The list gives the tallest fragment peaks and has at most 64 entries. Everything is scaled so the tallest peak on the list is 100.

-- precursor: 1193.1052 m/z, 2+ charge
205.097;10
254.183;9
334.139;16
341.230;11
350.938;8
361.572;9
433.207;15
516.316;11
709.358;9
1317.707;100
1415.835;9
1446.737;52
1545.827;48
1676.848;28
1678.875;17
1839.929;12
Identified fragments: 516.316 [y4], 1317.707 [y11], 1446.737 [y12], 1545.827 [y13], 1676.848 [y14], 1839.929 [y15], 205.097 [b2], 334.139 [b3], 433.207 [b4], 709.358 [b6]
First choice: GFEVLYMVEPIDEYAIQQLK
Match confidence: 90%
Alternative assignments: none
PTMs: none
Monoisotopic mass: 2384.1974 Da
Error: -0.6 ppm
Matched intensity: 83%
Backbone bonds with an ion: 9 of 19
Stretches of unproven order: G1-F2, P10-I16, Q17-K20

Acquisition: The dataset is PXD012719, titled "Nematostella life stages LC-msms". The material is from Nematostella vectensis. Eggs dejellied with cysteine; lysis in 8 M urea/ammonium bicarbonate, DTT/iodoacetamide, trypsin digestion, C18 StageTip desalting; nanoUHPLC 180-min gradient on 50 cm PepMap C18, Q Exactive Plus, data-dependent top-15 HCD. Digestion of the proteins employed trypsin. Fragments with a clear isotope pattern were recalculated as singly charged ions.